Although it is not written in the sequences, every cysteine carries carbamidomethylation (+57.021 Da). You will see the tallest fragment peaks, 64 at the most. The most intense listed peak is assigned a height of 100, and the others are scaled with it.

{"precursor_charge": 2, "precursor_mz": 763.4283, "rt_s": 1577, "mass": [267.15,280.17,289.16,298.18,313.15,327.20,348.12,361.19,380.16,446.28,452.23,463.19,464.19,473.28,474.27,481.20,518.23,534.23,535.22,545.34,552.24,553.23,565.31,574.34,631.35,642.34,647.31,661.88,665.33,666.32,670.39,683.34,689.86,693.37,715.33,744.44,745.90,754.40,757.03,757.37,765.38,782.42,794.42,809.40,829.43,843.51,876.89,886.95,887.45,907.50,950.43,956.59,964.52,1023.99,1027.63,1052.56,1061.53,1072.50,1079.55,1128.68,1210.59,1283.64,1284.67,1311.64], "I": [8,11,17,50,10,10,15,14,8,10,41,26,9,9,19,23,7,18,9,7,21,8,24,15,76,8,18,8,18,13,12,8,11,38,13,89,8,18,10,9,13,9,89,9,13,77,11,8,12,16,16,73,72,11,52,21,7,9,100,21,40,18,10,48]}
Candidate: EGPNTALVLGTANIR, strong, 90%
Chemical formula: C65H112N20O22 | Monoisotopic mass: 1524.8260 Da | Mass error: +10.5 ppm | Intensity explained: 37% | Bond coverage: 9 of 14 | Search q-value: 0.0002 | Protein: CBS/transporter associated domain protein (MXAN_4795, Q1D316) | Residues the ladder does not order: E1-G2, P3-N4, A12-R15
Fragment matches:
313.15	internal-PNT
380.16	b4-H2O+
473.28	y4+
481.20	b5-H2O+
552.24	b6-H2O+
553.23	b6-NH3+
574.34	y5+
631.35	y6+
661.88	y13-NH3++
665.33	b7-H2O+
666.32	b7-NH3+
670.39	y13++
683.34	b7+
744.44	y7+
765.38	b8-NH3+
782.42	b8+
843.51	y8+
956.59	y9+
1027.63	y10+
1128.68	y11+

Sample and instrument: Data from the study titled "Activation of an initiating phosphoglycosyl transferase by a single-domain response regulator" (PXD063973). Sample organism: Myxococcus xanthus DK 1622. Recorded for this sample: strain: DK1622 background; material: cells. Protease: trypsin. Fragmentation: HCD; instrument: Orbitrap Exploris 480.